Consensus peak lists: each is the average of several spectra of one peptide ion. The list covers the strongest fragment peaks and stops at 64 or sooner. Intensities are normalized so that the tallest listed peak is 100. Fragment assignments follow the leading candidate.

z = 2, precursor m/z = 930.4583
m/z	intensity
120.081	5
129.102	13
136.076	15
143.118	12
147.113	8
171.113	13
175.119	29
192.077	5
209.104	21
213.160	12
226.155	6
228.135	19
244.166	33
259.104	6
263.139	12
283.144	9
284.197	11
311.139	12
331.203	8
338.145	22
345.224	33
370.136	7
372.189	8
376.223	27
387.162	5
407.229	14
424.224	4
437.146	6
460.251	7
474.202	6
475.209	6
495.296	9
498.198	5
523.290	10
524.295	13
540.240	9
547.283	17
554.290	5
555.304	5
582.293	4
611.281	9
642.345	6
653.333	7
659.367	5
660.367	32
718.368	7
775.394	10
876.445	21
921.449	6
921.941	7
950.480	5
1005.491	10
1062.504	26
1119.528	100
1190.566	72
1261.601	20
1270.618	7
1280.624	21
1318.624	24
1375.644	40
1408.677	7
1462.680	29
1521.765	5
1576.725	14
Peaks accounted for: y1 at 175.119; y3 at 345.224; y4 at 460.251; y5 at 547.283; y6 at 660.367; y7 at 775.394; y8 at 876.445; y9 at 1005.491; y10 at 1062.504; y11 at 1119.528; y12 at 1190.566; y13 at 1261.601; y14 at 1318.624; y15 at 1375.644; y16 at 1462.680; y17 at 1576.725; b2 at 171.113; b3 at 284.197; b7-NH3 at 582.293; a2 at 143.118; precursor-H2O++ at 921.449; precursor-NH3++ at 921.941; int IN at 228.135; int NSG at 259.104; int INSG at 372.189
ID: GLINSGGAAGGETDLSDAVR [99%]
PTMs: none
Matched intensity: 59%
Protein match: Fructose-bisphosphate aldolase class 1 (fbaB, P0A991)

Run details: Species: Escherichia coli. Peptides were fragmented with HCD.